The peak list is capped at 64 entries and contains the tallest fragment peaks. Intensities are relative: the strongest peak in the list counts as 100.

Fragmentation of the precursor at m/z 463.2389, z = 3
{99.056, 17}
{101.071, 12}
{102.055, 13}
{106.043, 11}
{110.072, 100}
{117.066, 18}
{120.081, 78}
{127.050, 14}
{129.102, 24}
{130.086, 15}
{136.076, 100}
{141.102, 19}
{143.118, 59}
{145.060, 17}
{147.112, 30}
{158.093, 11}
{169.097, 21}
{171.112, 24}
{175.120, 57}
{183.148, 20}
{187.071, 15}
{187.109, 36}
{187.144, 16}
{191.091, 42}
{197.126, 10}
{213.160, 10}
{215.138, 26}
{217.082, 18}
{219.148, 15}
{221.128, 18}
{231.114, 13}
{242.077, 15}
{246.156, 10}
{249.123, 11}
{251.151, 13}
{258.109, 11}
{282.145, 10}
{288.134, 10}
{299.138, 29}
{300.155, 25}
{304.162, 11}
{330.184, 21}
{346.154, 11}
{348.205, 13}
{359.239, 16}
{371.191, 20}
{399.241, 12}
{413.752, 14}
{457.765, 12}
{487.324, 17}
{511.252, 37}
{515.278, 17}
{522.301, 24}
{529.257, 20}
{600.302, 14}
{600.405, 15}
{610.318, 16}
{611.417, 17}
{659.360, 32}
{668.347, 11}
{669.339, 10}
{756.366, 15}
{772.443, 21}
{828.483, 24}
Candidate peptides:
* GSDVDAALHYLAR, probability 0.99
Mods: none
Error: +4.1 ppm
Explained intensity: 36%
Backbone bonds with an ion: 9 of 12
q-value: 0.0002
Protein's organism: Streptomyces rimosus
Observed mass: 1386.695 Da
Stretches of unproven order: G1-S2, D3-V4
Identified fragments: 110.072 imm. H, 117.066 a2, 127.050 b2-H2O, 136.076 imm. Y, 145.060 b2, 158.093 y1-NH3, 175.120 y1, 242.077 b3-H2O, 246.156 y2, 258.109 int. DAA, 330.184 y5 2+, 359.239 y3, 371.191 int. DAAL, 457.765 y8 2+, 515.278 y9 2+, 522.301 y4, 659.360 y5, 772.443 y6

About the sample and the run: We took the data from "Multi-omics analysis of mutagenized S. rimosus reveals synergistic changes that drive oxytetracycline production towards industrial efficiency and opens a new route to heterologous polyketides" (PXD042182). Sample from Streptomyces rimosus subsp. rimosus. Recorded for this sample: material: cells. For digestion, trypsin was used. Spectra from Q Exactive HF. The peak lists were processed by MaxQuant, which moves fragments of known charge to their 1+ m/z.